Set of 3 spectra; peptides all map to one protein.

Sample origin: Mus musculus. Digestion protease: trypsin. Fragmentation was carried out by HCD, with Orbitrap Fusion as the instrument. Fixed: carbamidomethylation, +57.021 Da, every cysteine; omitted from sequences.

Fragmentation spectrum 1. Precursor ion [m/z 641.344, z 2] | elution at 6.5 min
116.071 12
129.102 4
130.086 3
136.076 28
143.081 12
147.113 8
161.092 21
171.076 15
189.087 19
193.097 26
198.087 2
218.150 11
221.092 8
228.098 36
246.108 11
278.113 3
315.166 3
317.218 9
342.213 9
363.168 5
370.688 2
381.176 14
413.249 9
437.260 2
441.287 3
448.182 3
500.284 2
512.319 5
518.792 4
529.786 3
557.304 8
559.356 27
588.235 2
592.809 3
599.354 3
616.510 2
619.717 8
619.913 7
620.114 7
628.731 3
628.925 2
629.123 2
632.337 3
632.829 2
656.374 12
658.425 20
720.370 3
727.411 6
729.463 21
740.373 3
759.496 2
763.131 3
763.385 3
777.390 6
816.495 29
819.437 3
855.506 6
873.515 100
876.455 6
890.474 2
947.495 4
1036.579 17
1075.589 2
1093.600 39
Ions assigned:
m/z 873.515: y8
m/z 1093.600: y10
m/z 228.098: b3-H2O
m/z 816.495: y7
m/z 136.076: immonium Y
m/z 559.356: y4
m/z 193.097: GY-CO internal
m/z 161.092: a2
m/z 729.463: y6
m/z 658.425: y5
m/z 189.087: b2
m/z 1036.579: y9
m/z 171.076: b2-H2O
m/z 218.150: y2
m/z 246.108: b3
m/z 413.249: AVK(gg) internal
m/z 317.218: y3
m/z 342.213: VK(gg) internal
m/z 221.092: GY internal
m/z 147.113: y1
m/z 855.506: y8-H2O
m/z 512.319: AVK(gg)V internal
m/z 129.102: y1-H2O
m/z 518.792: y9++
m/z 278.113: GYG internal
m/z 632.337: p-H2O++
m/z 130.086: y1-NH3
m/z 315.166: GSAV internal
m/z 448.182: b5-H2O
m/z 1075.589: y10-H2O
m/z 500.284: SAVK(gg) internal
m/z 632.829: p-NH3++
m/z 437.260: y8++
Plausible peptides: {"STGYGSAVK(gg)VAK": "99%"}

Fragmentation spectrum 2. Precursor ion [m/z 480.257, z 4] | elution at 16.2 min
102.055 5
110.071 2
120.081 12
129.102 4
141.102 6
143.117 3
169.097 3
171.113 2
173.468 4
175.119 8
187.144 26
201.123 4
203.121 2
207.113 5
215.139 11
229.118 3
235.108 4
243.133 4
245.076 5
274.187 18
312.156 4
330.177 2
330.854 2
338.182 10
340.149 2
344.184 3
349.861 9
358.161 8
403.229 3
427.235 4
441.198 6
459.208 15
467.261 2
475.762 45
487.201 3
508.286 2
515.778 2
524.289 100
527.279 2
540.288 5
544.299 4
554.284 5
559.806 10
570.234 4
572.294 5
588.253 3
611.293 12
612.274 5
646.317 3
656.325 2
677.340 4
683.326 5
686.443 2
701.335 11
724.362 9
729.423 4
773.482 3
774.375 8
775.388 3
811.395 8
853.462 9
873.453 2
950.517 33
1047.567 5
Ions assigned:
m/z 524.289: y8++
m/z 475.762: y7++
m/z 950.517: y7
m/z 187.144: a2
m/z 274.187: y2
m/z 459.208: b4
m/z 701.335: b6
m/z 215.139: b2
m/z 559.806: y9++
m/z 349.861: y8+++
m/z 853.462: y6
m/z 358.161: IED internal
m/z 175.119: y1
m/z 141.102: AP-CO internal
m/z 441.198: b4-H2O
m/z 245.076: ED internal
m/z 1047.567: y8
m/z 102.055: immonium E
m/z 554.284: b5-H2O
m/z 572.294: b5
m/z 540.288: y4
m/z 683.326: b6-H2O
m/z 201.123: DI-CO internal
m/z 677.340: PK(gg)AHE internal
m/z 427.235: y6++
m/z 243.133: IE internal
m/z 544.299: a5
m/z 143.117: VA-CO internal
m/z 344.184: b3
m/z 487.201: EDIE internal
m/z 229.118: DI internal
m/z 403.229: y3
m/z 169.097: AP internal
m/z 340.149: IED-H2O internal
m/z 110.071: immonium H
m/z 171.113: VA internal
m/z 508.286: APPK(gg) internal
m/z 515.778: y8-NH3++
Plausible peptides: {"TIEDIEVAPPK(gg)AHEVR": "99%"}

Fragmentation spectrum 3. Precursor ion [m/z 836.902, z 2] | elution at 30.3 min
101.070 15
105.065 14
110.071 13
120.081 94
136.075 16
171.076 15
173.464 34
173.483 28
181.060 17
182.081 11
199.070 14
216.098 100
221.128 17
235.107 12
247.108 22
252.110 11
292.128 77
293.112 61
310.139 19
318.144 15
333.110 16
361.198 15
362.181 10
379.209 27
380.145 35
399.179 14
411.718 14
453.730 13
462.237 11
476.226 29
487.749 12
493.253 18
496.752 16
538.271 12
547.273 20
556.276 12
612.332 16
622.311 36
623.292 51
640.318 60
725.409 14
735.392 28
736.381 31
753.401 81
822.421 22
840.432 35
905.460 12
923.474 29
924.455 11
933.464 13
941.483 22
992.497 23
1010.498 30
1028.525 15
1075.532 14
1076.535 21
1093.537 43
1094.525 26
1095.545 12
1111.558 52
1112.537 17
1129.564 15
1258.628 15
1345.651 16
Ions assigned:
m/z 216.098: SQ internal
m/z 120.081: immonium F
m/z 753.401: b6
m/z 292.128: y2-H2O
m/z 293.112: y2-NH3
m/z 640.318: b5
m/z 1111.558: b10-H2O
m/z 623.292: b5-NH3
m/z 622.311: b5-H2O
m/z 380.145: y3-NH3
m/z 840.432: b7
m/z 736.381: b6-NH3
m/z 1010.498: b9-H2O
m/z 476.226: b4-NH3
m/z 923.474: b8-H2O
m/z 735.392: b6-H2O
m/z 379.209: b3
m/z 822.421: b7-H2O
m/z 941.483: b8
m/z 310.139: y2
m/z 493.253: b4
m/z 1112.537: b10-NH3
m/z 136.075: immonium Y
m/z 1345.651: b12-H2O
m/z 1129.564: b10
m/z 1258.628: b11-H2O
m/z 101.070: a1
m/z 361.198: b3-H2O
m/z 1028.525: b9
m/z 399.179: HNF internal
m/z 725.409: a6
m/z 411.718: b7-H2O++
m/z 110.071: immonium H
m/z 235.107: FS internal
m/z 556.276: b10-H2O++
m/z 924.455: b8-NH3
m/z 252.110: HN internal
m/z 182.081: y1
m/z 462.237: b8-H2O++
m/z 362.181: b3-NH3
Plausible peptides: {"QIHNFISTSTFSQY": "99%"}

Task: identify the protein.
Alcohol dehydrogenase 1 (Adh1, P00329).

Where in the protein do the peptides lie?
TIEDIEVAPPKAHEVR (23-38), QIHNFISTSTFSQY (137-150), STGYGSAVKVAK (178-189).

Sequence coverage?
Covered: 42 of 375 residues = 11%.